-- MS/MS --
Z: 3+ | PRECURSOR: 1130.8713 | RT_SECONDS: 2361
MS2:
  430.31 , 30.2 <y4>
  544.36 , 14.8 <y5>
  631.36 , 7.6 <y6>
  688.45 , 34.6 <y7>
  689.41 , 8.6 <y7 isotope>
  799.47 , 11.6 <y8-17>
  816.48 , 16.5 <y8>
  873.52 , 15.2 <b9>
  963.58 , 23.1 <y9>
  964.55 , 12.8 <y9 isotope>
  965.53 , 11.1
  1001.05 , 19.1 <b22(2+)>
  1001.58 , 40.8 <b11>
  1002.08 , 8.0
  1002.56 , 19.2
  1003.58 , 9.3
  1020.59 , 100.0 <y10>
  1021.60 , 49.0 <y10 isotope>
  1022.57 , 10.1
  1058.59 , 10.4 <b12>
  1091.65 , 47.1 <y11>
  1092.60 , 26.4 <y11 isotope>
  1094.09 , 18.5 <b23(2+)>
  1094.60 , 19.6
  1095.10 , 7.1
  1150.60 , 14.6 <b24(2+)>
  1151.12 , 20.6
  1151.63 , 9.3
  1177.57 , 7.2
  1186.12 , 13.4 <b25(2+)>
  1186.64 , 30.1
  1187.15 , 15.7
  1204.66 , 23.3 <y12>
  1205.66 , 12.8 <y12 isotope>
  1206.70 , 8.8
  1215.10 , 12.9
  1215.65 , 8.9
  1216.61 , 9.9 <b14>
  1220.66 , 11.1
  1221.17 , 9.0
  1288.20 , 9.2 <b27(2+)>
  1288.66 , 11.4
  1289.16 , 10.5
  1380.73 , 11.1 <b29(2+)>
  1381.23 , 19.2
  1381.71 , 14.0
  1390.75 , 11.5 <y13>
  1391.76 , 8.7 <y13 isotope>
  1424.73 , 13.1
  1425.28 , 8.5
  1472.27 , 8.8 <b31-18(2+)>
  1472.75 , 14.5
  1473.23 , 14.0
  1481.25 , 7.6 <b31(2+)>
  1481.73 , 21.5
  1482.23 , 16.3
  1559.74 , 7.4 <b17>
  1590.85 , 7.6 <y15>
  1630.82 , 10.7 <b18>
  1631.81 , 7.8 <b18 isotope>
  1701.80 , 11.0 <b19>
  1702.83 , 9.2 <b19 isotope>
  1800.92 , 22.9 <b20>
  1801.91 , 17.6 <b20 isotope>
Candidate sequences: {"AAPVSGDFQGAGASSQQAAVEAWIAGFQGSNPDAK": "99%"}
Chemical formula: C147H220N42O51
Monoisotopic mass: 3389.5913 Da
Error: +0.2 ppm
Share of listed intensity explained: 66%
Bonds covered: 18 of 34
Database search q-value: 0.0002
Protein match: Phosphate-binding protein (Blon_0363, B7GMY1)
Position in protein: 45-79
Species: Bifidobacterium longum
Measured neutral mass: 3389.592 Da
Order not shown by the fragments: A1-Q9, G10-A11, A13-S14, S15-Q17, E21-A22, P32-K35

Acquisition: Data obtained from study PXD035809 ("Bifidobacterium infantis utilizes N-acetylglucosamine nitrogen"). Organisms in this study: Bifidobacterium longum subsp. infantis and Bifidobacterium longum subsp. infantis ATCC 15697 = JCM 1222 = DSM 20088. Mid-exponential cell pellets, PBS-washed, lysed in SDS and sonicated; S-Trap reduction, alkylation and trypsin digestion; ZipTip C18 cleanup; Easy-nLC 1000 nanoLC on Orbitrap Fusion, label-free, PEAKS search with 15N as a variable modification. Proteins were proteolysed with trypsin. The spectra were recorded on Orbitrap Fusion. The fragment scans are low resolution (about ±0.5 m/z).